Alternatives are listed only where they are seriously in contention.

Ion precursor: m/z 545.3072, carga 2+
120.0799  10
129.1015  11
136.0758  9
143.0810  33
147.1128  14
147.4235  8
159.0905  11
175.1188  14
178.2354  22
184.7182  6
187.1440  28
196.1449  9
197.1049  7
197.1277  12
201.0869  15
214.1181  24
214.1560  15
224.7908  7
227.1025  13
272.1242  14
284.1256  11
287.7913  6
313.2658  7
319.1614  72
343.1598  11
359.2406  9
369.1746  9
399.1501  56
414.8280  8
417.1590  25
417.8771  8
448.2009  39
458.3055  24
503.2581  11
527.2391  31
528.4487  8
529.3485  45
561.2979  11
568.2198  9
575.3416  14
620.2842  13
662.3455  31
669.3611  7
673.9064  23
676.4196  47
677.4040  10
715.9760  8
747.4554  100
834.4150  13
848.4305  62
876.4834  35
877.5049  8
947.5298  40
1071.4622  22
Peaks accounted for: y1 = 175.1188, y3 = 359.2406, y4 = 458.3055, y5 = 529.3485, y6 = 676.4196, y7 = 747.4554, y8 = 876.4834, y9 = 947.5298, b2 = 143.0810, b3 = 214.1181, b4 = 343.1598, internal AAE = 272.1242, imm F = 120.0799
Matches: {"AAAEAFAVALR": "high"}
Mods: none
Calculated mass: 1088.5978 Da
Explained intensity: 36%
Bonds covered: 8 of 10
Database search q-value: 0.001
Neutral mass: 1088.600 Da
Stretches of unproven order: A9-L10

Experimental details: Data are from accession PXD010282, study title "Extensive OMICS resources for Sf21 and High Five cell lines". Organisms in this study: Spodoptera frugiperda and Trichoplusia ni. Recorded for this sample: strain: High Five; material: cells; extract: tryptic peptides, high pH reversed-phase prefractionated; method: MaxQuant Andromeda peak list, HCD FTMS. Proteolysis was carried out with trypsin. The peak lists were processed by MaxQuant, which moves fragments of known charge to their 1+ m/z.